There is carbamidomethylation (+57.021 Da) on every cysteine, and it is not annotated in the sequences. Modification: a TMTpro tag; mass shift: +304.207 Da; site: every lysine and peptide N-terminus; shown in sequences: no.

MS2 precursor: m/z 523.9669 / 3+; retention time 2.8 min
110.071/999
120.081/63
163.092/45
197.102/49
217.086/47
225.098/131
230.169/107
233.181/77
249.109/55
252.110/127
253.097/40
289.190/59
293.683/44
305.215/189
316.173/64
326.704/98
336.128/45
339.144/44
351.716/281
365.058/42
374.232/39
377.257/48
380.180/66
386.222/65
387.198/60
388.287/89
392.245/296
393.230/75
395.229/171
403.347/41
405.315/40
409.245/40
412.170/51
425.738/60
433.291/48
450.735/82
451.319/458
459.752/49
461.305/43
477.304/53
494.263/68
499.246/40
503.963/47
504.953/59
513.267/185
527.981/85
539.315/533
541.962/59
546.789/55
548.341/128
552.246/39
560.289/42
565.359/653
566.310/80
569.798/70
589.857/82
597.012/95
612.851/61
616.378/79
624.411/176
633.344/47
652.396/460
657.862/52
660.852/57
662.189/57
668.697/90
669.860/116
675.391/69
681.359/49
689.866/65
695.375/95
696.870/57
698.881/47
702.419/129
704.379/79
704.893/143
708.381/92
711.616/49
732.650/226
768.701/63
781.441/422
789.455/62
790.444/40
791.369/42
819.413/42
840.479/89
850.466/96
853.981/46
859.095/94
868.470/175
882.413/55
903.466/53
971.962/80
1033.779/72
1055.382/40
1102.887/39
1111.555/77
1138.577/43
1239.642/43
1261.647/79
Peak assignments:
immonium H	110.07
immonium F	120.08
internal SH-CO	197.10
internal SH	225.10
internal HN	252.11
whole tag	305.22
y3^2	351.72
y4-H2O^2	386.22
b1	392.25
y4^2	395.23
y1	451.32
y5^2	459.75
b6-H2O^2	494.26
b2	539.32
y2-NH3	548.34
b7^2	560.29
y2	565.36
a3	624.41
b3	652.40
y3	702.42
b4	781.44
y4	789.46
a5	840.48
b5-H2O	850.47
b5	868.47
Likeliest peptide: SFLESHNK (99%)
PTMs: only the fixed ones; Precursor error: -1.2 ppm; Intensity explained: 54%; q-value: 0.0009

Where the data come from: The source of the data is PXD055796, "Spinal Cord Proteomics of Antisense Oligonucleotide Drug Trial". Species of origin: Homo sapiens. Recorded for this sample: run type: fraction series; material: spinal cord tissue; extract: high-pH reversed-phase peptide fraction; fraction: 05. The proteins underwent trypsin digestion. Instrument: Orbitrap Astral (fragmentation by HCD).